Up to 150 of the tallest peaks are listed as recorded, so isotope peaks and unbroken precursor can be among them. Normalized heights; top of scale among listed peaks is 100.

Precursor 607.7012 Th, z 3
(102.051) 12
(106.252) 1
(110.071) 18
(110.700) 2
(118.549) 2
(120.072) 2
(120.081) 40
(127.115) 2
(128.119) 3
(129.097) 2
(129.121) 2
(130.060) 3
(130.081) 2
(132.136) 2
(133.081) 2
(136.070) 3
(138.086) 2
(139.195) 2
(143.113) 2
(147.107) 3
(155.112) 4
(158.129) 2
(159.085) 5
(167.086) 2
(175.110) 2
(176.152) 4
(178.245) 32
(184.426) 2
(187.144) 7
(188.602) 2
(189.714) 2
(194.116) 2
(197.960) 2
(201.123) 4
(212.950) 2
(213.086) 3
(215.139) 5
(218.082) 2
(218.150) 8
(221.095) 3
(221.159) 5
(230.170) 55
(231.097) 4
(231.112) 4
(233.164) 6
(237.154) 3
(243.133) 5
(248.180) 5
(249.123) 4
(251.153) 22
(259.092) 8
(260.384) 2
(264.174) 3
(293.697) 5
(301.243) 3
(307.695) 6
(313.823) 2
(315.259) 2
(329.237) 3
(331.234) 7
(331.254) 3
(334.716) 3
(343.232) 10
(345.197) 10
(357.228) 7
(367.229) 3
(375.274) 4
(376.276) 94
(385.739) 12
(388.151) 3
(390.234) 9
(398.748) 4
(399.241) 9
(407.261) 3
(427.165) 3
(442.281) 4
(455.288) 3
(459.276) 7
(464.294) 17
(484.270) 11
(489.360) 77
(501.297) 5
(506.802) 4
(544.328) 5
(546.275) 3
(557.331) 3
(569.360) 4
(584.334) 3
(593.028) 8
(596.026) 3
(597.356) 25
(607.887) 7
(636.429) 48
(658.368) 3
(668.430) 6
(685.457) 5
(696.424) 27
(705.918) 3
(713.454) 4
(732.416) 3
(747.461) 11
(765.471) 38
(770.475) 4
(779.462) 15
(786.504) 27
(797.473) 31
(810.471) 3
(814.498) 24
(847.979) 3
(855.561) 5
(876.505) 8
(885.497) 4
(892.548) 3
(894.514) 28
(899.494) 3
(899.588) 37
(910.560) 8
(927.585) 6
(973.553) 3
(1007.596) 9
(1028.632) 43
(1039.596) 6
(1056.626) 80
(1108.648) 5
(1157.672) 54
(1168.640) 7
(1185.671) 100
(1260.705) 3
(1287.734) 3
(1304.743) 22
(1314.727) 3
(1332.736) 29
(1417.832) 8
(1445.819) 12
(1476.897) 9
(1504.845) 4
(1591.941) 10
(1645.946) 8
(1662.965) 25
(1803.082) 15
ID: [+229.1629]-DRLVTLEEFLK[+229.1629]
Estimated confidence: confident
Other possibilities: none in contention
Modifications: a TMT 6/10/11-plex tag on the N-terminus and a TMT 6/10/11-plex tag on K11
Calculated mass: 1820.0813 Da
Bond coverage: 10 of 10
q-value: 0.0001
Protein: Nucleobindin-2 (NUCB2, P80303)
Location: 310-320
Neutral mass: 1820.082 Da
Peak labels:
1185.671	b8
376.276	y1
1056.626	b7
489.360	y2
230.170	cleaved tag
1157.672	a8
636.429	y3
1028.632	a7
120.081	imm. F
765.471	y4
899.588	a6
797.473	b5-NH3
1332.736	b9
894.514	y5
786.504	a5
696.424	b4-NH3
597.356	b3-NH3
814.498	b5
251.153	b2++
1304.743	a9
464.294	b6++
1445.819	b10
747.461	y4-H2O
484.270	b2-NH3
345.197	b1
1007.596	y6
399.241	b5-NH3++
1476.897	y10
876.505	y5-H2O
1417.832	a10
259.092	internal EE
910.560	b6-NH3
187.144	internal TL-CO
357.228	b4++
1168.640	b8-NH3
927.585	b6
307.695	b3++
1039.596	b7-NH3
243.133	internal LE
685.457	a4
1108.648	y7
501.297	b2
215.139	internal TL
231.097	internal EE-CO
201.123	internal VT
398.748	b5-H2O++
713.454	b4
584.334	b8-H2O++
1314.727	b9-H2O
455.288	b6-H2O++

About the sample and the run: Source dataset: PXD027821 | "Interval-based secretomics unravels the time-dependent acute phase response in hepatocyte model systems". This one is from Homo sapiens. Conditions of this sample: material: secretome (cell culture supernatant). Digestion was done with trypsin. Spectra were acquired on Q Exactive.